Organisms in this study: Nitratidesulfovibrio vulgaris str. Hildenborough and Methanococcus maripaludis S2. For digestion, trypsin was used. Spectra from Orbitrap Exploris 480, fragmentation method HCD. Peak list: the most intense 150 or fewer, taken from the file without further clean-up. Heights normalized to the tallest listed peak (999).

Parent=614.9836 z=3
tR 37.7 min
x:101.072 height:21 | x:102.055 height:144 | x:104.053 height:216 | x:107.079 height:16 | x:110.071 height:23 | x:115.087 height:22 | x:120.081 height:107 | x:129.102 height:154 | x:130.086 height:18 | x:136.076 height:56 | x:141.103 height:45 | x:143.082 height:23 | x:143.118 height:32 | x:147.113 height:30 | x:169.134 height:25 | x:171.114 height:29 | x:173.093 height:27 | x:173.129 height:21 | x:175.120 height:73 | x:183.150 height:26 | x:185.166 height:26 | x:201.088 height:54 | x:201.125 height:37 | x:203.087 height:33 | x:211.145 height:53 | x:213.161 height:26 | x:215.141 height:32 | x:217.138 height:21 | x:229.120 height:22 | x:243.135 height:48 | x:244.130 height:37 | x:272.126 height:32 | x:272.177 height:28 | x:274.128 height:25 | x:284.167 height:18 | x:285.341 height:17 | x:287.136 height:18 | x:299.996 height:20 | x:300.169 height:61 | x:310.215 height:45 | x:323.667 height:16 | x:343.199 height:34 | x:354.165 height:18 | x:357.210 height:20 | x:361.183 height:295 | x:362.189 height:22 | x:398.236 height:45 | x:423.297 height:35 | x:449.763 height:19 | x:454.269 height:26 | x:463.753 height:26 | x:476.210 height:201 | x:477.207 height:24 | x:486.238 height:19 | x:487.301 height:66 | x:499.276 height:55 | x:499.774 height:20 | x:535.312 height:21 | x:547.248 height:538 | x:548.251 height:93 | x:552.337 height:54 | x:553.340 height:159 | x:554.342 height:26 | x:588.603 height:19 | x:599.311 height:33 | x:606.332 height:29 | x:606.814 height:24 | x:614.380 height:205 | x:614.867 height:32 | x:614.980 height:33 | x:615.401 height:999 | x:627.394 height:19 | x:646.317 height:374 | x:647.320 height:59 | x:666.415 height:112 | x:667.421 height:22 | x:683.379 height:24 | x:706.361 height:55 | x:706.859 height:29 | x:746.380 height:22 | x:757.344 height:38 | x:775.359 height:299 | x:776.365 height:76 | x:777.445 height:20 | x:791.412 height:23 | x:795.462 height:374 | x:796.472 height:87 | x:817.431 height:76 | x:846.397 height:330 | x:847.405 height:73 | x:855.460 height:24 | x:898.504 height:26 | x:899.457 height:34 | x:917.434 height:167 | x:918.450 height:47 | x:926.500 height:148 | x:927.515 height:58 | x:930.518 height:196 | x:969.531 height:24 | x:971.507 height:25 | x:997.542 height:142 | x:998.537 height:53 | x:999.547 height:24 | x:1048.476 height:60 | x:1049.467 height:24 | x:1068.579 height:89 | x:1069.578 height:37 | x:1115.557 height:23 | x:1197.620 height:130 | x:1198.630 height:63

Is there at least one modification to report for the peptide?
Negative.

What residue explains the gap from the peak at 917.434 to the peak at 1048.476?
With a residue mass of 131.040, methionine (M) matches the gap of 131.042.

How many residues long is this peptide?
The peptide is 17 residues long.

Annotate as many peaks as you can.
mz,ion
175.12,y1 +R
361.18,y3 +GE
476.21,y4 +D
547.25,y5 +A
274.13,y5++
646.32,y6 +V
323.67,y6++
775.36,y7 +E
846.40,y8 +A
917.43,y9 +A
1048.48,y10 +M
244.13,b2 +KD
454.27,b4 +PL
553.34,b5 +V
666.42,b6 +L
795.46,b7 +E
398.24,b7++
926.50,b8 +M
463.75,b8++
997.54,b9 +A
499.28,b9++
1068.58,b10 +A
1197.62,b11 +E
599.31,b11++
287.14,y2-NH3
757.34,y7-H2O
777.45,b7-H2O
898.50,a8
614.98,precursor+++
115.09,internal AA-CO
143.08,internal AA
143.12,internal VA-CO
171.11,internal VA
173.09,internal AE-CO
183.15,internal PL-CO
185.17,internal LV-CO
201.09,internal AE
201.13,internal EV-CO
203.09,internal MA
211.15,internal PL
213.16,internal LV
215.14,internal LE-CO
229.12,internal EV
243.14,internal LE
272.13,internal AAE
310.22,internal PLV
423.30,internal PLVL
552.34,internal PLVLE
683.38,internal PLVLEM
102.06,immonium E
104.05,immonium M
362.19,y3 isotope
499.77,b9++ isotope
548.25,y5 isotope
554.34,b5 isotope
647.32,y6 isotope
667.42,b6 isotope
776.37,y7 isotope
796.47,b7 isotope
847.41,y8 isotope
998.54,b9 isotope
999.55,b9 2nd isotope
1069.58,b10 isotope
1198.63,b11 isotope

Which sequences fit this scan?
KDPLVLEMAAEVADGER, probability 0.99

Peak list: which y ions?
y1, y3, y4, y5, y6, y7, y8, y9 and y10.

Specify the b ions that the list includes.
b2, b4, b5, b6, b7, b8, b9, b10 and b11.